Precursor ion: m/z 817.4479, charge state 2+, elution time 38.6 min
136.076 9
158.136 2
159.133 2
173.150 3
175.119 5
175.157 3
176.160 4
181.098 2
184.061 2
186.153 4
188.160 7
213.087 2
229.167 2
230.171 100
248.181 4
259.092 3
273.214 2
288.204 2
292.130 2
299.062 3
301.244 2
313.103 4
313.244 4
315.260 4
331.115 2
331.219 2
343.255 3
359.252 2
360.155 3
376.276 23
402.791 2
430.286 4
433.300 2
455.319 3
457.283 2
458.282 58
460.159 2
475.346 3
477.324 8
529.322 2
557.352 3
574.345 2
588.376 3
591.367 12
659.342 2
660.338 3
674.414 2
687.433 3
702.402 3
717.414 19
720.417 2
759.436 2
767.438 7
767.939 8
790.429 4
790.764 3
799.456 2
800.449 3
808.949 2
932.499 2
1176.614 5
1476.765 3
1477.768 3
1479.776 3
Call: (tmt)-K(succ)PFDPENTK(tmt)
Assignment confidence: strong, 90%
Modifications: a TMT 6/10/11-plex tag on the N-terminus, succinylation on K1 and a TMT 6/10/11-plex tag on K9
Molecular formula: C68[13C]8H118N14[15N]2O23
Mass error: +2.9 ppm
Matched intensity: 57%
Bond coverage: 6 of 8
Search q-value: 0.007
Protein: Alpha-1-antitrypsin 1-5 (Serpina1e, Q00898)
Residues: 214-222
Species: Mus musculus
Precursor neutral mass: 1632.881 Da
Order not fixed by the main ion series: P2-F3, D4-P5
Annotated peaks:
* 376.28 = y1 +K(tmt)
* 477.32 = y2 +T
* 591.37 = y3 +N
* 720.42 = y4 +E
* 932.50 = y6 +DP
* 1176.61 = y8 +PF
* 458.28 = b1 +(tmt)-K(succ)
* 702.40 = b3 +PF
* 359.25 = y1-NH3
* 574.35 = y3-NH3
* 799.46 = y5-H2O
* 430.29 = a1
* 674.41 = a3
* 360.16 = int PFD
* 230.17 = tag ion

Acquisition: The biological material was derived from Mus musculus. Sample conditions: strain: C57BL/6 background; material: tibialis anterior muscle; health: mixed: healthy and Duchenne muscular dystrophy models; multiplexed genotypes: wild type, mdx, mdx52 (3 mice each); fraction: IEF fraction 25. Digestion: trypsin. Tandem mass spectra were obtained on Q Exactive by means of HCD fragmentation.